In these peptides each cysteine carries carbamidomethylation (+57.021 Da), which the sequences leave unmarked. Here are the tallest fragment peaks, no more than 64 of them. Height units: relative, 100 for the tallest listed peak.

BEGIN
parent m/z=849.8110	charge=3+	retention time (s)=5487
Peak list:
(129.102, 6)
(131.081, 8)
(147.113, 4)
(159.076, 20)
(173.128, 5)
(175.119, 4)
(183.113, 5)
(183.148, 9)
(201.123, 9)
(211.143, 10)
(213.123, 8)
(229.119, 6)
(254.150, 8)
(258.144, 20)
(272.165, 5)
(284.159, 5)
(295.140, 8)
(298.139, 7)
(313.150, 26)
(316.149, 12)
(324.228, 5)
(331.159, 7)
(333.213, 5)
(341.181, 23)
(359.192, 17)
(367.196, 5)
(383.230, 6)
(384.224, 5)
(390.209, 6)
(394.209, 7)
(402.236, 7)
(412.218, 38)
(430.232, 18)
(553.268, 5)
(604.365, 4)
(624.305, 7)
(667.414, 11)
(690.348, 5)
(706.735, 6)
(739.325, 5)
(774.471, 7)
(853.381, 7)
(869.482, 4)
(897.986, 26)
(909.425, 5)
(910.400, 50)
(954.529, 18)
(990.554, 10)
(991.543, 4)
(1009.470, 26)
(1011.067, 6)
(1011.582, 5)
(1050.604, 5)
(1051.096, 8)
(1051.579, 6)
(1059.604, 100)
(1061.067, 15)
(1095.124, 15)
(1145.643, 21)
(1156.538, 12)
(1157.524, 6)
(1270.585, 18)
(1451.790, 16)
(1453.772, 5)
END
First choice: SAVTAPIIGASKPNHLTDAVASLSVK, 0.99
Backbone bonds with an ion: 15 of 25; Order taken from the database: S1-A2, A10-K12, P13-L16, T17-D18, A19-V20, A21-S22, S24-V25
Labelled peaks: 147.11 [y1], 333.21 [y3], 604.37 [y6], 774.47 [y8], 990.55 [y10], 1451.79 [y14], 869.48 [y17++], 897.99 [y18++], 954.53 [y19++], 1011.07 [y20++], 1059.60 [y21++], 1095.12 [y22++], 1145.64 [y23++], 159.08 [b2], 258.14 [b3], 359.19 [b4], 430.23 [b5], 1051.58 [b22++], 129.10 [y1-H2O], 1050.60 [y21-H2O++], 1051.10 [y21-NH3++], 341.18 [b4-H2O], 412.22 [b5-H2O], 131.08 [a2], 402.24 [a5], 173.13 [int VT-CO], 183.11 [int VT-H2O], 183.15 [int PI-CO], 201.12 [int VT], 211.14 [int PI], 324.23 [int PII], 383.23 [int TAPI], 384.22 [int ASKP]

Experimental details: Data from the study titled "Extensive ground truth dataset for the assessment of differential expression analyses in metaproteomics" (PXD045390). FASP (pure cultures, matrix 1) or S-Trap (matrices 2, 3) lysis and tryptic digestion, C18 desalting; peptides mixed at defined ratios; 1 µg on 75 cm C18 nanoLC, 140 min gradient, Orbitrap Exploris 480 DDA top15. Digestion was done with trypsin. Tandem mass spectra were obtained on Orbitrap Exploris 480 by means of HCD fragmentation.